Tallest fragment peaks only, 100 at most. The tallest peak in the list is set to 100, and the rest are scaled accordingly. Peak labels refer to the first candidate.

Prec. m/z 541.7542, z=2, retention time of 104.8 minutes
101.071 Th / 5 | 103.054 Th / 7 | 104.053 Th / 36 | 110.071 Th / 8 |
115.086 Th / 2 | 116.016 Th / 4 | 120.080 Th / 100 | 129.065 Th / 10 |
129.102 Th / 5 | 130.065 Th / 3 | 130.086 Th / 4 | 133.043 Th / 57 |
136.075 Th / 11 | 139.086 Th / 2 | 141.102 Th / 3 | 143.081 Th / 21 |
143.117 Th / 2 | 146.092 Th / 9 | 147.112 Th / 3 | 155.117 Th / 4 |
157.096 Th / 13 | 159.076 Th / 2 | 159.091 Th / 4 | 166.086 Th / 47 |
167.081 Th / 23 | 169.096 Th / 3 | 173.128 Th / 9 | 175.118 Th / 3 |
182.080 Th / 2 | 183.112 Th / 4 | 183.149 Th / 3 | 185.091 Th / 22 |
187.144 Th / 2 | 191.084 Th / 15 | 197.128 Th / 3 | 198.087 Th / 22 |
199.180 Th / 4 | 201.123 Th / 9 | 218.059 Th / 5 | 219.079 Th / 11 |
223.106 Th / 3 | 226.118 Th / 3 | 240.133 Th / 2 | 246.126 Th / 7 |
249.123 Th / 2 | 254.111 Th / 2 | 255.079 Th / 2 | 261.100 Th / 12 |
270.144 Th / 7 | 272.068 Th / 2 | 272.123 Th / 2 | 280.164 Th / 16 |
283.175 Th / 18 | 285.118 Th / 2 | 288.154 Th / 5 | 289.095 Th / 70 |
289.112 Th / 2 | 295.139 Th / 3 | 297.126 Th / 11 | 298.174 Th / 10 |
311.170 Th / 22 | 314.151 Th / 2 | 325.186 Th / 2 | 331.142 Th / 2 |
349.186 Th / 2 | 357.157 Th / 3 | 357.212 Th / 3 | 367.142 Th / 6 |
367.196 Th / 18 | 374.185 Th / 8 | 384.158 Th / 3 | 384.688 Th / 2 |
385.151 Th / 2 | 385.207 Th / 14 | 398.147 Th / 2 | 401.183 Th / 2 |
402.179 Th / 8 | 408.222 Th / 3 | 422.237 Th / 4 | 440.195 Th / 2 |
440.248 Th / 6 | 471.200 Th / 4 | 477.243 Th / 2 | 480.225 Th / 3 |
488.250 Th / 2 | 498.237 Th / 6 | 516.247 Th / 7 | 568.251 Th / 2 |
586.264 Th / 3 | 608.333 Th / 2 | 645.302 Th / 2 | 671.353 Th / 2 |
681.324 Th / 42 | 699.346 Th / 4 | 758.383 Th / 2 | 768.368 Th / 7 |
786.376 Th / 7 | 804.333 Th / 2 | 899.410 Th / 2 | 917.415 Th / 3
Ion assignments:
ion	m/z
y1	166.086
y2	297.126
y3	384.158
y6	681.324
b2	129.065
b3	289.095
b4	402.179
b6	586.264
b7	699.346
b8	786.376
b9	917.415
b6-H2O	568.251
b8-H2O	768.368
b9-H2O	899.410
a2	101.071
a3	261.100
a4	374.185
a7	671.353
a8	758.383
int. PS-CO	157.096
int. PS-H2O	167.081
int. SL-CO	173.128
int. SL-H2O	183.112
int. PS	185.091
int. SM-CO	191.084
int. SL	201.123
int. GC[Carbamidomethyl]	218.059
int. SM	219.079
int. SLS-H2O	270.144
int. IPS-H2O	280.164
int. SLS	288.154
int. IPS	298.174
int. GC[Carbamidomethyl]I	331.142
int. PSLS	385.207
int. PSLSM	516.247
immonium M	104.053
immonium F	120.080
immonium C(cam)	133.043
Matches:
1. AGC[Carbamidomethyl]IPSLSMF, high, 99%
Chemical formula: C47H75N11O14S2; Precursor mass error: +0.2 ppm; Taxon: Brugia malayi; Cleavage: one end was not made by the enzyme; Residues whose order the peaks leave open: A1-G2, P5-S6

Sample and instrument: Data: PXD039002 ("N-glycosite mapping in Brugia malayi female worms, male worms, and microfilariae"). The biological material was derived from Brugia malayi. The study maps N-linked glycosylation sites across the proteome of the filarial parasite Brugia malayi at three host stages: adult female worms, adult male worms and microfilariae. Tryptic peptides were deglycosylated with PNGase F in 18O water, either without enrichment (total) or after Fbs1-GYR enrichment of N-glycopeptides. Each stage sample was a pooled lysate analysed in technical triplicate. Experimental condition: material: microfilariae; time: microfilariae; treatment: PNGase F deglycosylation in 18O water; extract: total tryptic peptides (no enrichment). Proteins were cut into peptides with trypsin. MS/MS on Q Exactive, fragmentation by HCD.